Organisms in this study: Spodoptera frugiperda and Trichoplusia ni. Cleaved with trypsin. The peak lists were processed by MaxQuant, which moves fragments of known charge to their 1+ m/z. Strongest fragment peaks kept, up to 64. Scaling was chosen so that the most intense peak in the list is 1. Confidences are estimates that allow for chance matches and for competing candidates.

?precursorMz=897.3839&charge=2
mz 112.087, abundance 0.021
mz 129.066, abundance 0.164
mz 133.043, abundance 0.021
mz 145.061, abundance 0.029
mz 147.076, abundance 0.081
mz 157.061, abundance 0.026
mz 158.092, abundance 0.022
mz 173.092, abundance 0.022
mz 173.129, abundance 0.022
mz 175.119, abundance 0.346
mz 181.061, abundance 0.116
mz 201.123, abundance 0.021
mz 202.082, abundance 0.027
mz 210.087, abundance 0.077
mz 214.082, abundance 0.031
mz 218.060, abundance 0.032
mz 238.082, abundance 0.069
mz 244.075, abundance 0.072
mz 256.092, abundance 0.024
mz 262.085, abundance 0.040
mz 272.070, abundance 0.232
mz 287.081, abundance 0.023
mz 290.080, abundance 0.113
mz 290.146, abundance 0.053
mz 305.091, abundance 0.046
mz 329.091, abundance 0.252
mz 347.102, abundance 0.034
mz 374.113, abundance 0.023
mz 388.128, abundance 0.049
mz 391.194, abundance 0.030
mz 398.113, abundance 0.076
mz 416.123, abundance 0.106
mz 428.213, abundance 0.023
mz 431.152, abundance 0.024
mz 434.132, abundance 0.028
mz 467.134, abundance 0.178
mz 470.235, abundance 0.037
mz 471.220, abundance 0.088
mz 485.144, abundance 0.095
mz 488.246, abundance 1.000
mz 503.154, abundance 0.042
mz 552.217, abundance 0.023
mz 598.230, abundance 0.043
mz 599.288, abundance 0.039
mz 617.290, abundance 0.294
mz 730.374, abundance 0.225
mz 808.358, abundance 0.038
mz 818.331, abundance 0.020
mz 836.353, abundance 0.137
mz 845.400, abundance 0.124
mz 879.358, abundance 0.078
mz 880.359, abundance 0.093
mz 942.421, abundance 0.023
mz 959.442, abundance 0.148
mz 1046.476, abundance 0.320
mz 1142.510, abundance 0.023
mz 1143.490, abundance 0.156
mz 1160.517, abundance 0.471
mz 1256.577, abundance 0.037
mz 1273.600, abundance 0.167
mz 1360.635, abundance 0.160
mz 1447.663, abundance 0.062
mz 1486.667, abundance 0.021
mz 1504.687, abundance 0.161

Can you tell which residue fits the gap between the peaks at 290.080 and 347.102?
A residue mass of 57.021, that of glycine (G), matches the observed gap of 57.022.

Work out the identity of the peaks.
y(1) +R (175.119), y(2) +D (290.146), y(3) +T (391.194), y(4) +P (488.246), y(5) +E (617.290), y(6) +I (730.374), y(7) +D (845.400), y(8) +N (959.442), y(9) +S (1046.476), y(10) +N (1160.517), y(11) +L (1273.600), y(12) +S (1360.635), y(13) +S (1447.663), y(14) +G (1504.687), b(2) +EC(+57.02) (290.080), b(3) +G (347.102), b(4) +S (434.132), y(1)-NH3 (158.092), y(4)-H2O (470.235), y(4)-NH3 (471.220), y(8)-NH3 (942.421), y(10)-H2O (1142.510), y(10)-NH3 (1143.490), y(11)-NH3 (1256.577), y(14)-H2O (1486.667), b(2)-H2O (272.070), b(3)-H2O (329.091), b(4)-H2O (416.123), b(5)-H2O (503.154), a(2) (262.085), int. GS (145.061), int. SL-CO (173.129), int. SL (201.123), int. NS (202.082), int. C(+57.02)G (218.060), int. C(+57.02)GS-H2O (287.081), int. C(+57.02)GS (305.091), int. NSND (431.152), immonium R-NH3 (112.087), immonium C(cam) (133.043)

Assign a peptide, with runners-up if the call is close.
EC(+57.02)GSSLNSNDIEPTDR
Match probability: 0.99

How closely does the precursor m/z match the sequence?
Calc. m/z 897.3840, error -0.1 ppm.

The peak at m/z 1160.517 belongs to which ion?
That's y(10) at m/z 1160.517, in other words the last 10 residues (NSNDIEPTDR), charge 1+.

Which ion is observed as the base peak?
The m/z 488.246 peak is y(4), meaning the last 4 residues (PTDR), charge 1+.

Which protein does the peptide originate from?
BTB/POZ domain-containing protein KCTD5 (LOC118263993, A0A9R0CX77, Spodoptera frugiperda), residues 191 to 206 (other genes whose proteins hold it: 1).